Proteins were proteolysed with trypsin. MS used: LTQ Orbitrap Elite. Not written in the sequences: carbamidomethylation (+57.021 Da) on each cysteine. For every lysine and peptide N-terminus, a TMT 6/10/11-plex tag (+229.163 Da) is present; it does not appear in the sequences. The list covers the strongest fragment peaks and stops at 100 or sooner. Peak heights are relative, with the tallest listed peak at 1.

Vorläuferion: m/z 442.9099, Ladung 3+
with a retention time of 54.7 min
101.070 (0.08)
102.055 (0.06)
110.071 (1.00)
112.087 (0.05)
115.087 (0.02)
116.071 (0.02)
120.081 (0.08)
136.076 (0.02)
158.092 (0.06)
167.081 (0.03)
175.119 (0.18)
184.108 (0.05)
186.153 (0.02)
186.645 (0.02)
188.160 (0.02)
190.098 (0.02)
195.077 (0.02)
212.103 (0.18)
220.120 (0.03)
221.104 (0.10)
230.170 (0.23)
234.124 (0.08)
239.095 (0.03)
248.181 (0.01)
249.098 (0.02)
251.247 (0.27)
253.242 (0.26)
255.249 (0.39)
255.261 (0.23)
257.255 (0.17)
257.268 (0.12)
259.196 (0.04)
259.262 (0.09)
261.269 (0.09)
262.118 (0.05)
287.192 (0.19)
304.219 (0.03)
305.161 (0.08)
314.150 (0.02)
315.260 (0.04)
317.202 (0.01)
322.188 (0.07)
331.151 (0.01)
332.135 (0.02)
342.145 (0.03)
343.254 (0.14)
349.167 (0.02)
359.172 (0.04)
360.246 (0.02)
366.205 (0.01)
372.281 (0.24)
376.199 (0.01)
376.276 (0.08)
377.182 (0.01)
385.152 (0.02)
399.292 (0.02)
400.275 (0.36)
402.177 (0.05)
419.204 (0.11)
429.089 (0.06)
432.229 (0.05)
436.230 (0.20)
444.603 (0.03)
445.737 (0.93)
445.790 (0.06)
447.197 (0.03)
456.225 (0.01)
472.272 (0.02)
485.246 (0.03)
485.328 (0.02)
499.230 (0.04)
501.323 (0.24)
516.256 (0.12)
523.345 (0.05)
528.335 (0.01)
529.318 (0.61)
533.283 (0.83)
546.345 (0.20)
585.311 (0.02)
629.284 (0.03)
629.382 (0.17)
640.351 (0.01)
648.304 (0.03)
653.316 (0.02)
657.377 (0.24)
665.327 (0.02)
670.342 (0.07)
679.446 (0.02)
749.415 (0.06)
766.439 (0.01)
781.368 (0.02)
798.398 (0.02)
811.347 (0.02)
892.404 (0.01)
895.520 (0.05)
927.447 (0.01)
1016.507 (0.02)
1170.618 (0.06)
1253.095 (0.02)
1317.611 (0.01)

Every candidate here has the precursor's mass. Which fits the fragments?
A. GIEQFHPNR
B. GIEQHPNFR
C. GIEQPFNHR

Answer: B

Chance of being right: 99%
Assigned peaks: Imm-H at 110.071 | y4 at 533.283 | b3 at 529.318 | b2 at 400.275 | a2 at 372.281 | a3 at 501.323 | b4 at 657.377 | intact tag at 230.170 | y3 at 436.230 | b1 at 287.192 | y1 at 175.119 | internal-PN at 212.103 | a4 at 629.382 | y4-NH3 at 516.256 | y3-NH3 at 419.204 | Imm-F at 120.081 | Imm-Q at 101.070 | internal-NF-CO at 234.124 | y2-NH3 at 305.161 | y2 at 322.188 | y5 at 670.342 | Imm-E at 102.055 | y1-NH3 at 158.092 | internal-PN-CO at 184.108 | internal-NF at 262.118 | Imm-R-NH3 at 112.087 | internal-PNF at 359.172 | a1 at 259.196 | y6 at 798.398 | y6-NH3 at 781.368 | y5-NH3 at 653.316 | y7 at 927.447 | b4-NH3 at 640.351